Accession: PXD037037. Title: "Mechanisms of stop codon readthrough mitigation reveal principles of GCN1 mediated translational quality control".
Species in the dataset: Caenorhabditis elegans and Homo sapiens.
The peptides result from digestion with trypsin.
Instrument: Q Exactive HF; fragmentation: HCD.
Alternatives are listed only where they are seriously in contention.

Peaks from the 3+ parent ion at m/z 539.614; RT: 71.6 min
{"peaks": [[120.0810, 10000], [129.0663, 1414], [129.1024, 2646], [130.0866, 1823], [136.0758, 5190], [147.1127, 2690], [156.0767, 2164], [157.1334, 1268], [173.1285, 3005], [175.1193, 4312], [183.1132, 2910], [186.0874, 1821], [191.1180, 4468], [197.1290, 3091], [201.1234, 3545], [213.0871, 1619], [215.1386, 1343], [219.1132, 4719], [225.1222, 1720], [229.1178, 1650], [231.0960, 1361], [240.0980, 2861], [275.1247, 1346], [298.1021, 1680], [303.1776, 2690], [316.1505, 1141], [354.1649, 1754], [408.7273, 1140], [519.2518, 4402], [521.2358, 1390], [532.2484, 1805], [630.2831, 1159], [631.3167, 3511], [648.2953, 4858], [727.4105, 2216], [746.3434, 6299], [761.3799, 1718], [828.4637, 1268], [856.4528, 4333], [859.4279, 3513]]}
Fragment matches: y1 (175.1193) | y2 (303.1776) | y4 (519.2518) | y5-H2O (630.2831) | y5 (648.2953) | b6 (727.4105) | y6 (761.3799) | a7 (828.4637) | b7 (856.4528)
Likeliest peptide: IRNLTEELESEQR 99%
Mods: none; Elemental formula: C66H113N21O26; Calculated mass: 1615.8166 Da; Species: Caenorhabditis elegans; Order taken from the database: I1-E6, S10-E11